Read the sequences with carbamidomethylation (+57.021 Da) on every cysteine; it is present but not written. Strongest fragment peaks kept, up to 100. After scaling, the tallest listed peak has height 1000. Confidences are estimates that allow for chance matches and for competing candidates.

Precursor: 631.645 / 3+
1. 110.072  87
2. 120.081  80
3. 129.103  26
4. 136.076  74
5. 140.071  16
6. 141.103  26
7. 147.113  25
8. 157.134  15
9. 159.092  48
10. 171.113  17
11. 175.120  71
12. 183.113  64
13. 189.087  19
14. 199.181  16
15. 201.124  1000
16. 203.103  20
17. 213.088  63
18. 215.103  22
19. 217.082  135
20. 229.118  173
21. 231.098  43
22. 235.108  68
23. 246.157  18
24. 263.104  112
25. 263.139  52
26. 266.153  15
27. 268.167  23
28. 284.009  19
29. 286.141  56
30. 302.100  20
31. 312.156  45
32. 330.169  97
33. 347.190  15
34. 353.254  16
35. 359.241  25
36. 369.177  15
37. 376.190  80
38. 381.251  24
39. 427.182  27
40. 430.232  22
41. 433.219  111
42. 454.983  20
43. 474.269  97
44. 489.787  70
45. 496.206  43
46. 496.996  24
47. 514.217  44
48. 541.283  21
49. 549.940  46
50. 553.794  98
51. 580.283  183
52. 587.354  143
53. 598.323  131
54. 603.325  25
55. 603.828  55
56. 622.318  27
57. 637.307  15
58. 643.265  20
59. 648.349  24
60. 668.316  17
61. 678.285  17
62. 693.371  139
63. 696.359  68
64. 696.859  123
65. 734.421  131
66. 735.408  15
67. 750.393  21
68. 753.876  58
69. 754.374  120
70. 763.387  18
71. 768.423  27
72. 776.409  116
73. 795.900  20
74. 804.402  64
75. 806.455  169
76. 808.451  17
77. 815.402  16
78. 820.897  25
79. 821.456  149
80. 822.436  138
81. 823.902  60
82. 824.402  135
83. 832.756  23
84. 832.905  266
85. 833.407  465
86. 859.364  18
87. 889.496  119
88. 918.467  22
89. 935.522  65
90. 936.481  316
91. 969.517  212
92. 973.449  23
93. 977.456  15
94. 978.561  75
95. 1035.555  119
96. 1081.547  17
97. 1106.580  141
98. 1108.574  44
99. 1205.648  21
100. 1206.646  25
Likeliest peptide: DLGTDGEVHYLIFGNSR
Estimated probability: 99%
Close rivals: none
Elemental formula: C83H125N23O28 | Calculated monoisotopic mass: 1891.9064 Da | Share of listed intensity explained: 53% | Bond coverage: 13 of 16 | Source protein: Protocadherin Fat 4 (FAT4, Q6V0I7) | Protein's organism: Homo sapiens
Fragment assignments:
a2: 201.12
y15²⁺+i: 833.41
y15²⁺: 832.91
y8: 969.52
y5: 580.28
b2: 229.12
y7: 806.46
y9: 1106.58
y6: 693.37
int(TD): 217.08
y15-NH3²⁺: 824.40
y4: 433.22
y9²⁺: 553.79
H immonium: 110.07
y3: 376.19
F immonium: 120.08
Y immonium: 136.08
y1: 175.12
y12²⁺: 696.36
y14²⁺: 804.40
y15-H2O²⁺: 823.90
y13²⁺: 753.88
b3: 286.14
y10+i: 1206.65
y10²⁺: 603.33
y10: 1205.65
int(DGE): 302.10
int(TD-CO): 189.09
int(LG): 171.11
y6²⁺: 347.19
b4-H2O: 369.18

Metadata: The sample under study is from Homo sapiens. Protein cleavage by trypsin. Which fragmentation method? HCD.